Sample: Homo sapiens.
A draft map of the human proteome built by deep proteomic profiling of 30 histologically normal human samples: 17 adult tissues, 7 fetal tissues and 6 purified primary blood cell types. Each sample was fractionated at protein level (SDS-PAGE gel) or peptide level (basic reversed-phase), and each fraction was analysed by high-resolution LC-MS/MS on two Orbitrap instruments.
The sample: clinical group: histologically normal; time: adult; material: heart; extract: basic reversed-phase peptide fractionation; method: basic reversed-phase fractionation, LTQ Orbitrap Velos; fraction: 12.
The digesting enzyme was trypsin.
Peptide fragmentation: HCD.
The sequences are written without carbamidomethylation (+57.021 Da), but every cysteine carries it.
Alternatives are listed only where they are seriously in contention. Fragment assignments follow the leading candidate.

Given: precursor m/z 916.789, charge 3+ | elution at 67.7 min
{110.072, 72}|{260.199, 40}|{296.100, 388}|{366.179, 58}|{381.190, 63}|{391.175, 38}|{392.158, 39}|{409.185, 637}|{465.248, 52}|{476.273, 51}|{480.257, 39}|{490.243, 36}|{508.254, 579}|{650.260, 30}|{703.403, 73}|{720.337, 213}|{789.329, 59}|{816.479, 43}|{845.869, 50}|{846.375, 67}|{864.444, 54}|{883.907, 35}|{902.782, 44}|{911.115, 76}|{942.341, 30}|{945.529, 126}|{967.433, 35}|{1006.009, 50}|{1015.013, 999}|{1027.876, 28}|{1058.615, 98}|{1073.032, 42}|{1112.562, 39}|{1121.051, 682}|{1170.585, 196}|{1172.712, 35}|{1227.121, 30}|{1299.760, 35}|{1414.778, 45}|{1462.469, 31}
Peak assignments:
y2	260.199
y4	476.273
y6	703.403
y7	816.479
y8	945.529
y9	1058.615
y11	1299.760
y12	1414.778
y17^2	1015.013
y19^2	1121.051
y20^2	1170.585
y21^2	1227.121
b2	296.100
b3	409.185
b4	508.254
b6	720.337
b13^2	789.329
b14^2	845.869
y17-H2O^2	1006.009
b3-H2O	391.175
b4-H2O	490.243
a3	381.190
a4	480.257
prec-NH3^3	911.115
imm H	110.072
b14^2 isotope	846.375
Candidate sequences: {"(+43.01)-DHLVPDPGCHYDQLIEINLSELK": "99%"}
Modifications: carbamylation on the N-terminus
Elemental formula: C120H186N32O40S
Explained intensity: 90%
Bond coverage: 13 of 22
Source protein: Aconitate hydratase, mitochondrial (ACO2, Q99798)
Residues: 324-346
Organism: Homo sapiens
Order taken from the database: D1-H2, P5-D6, P7-Y11, N18-L19, S20-E21, L22-K23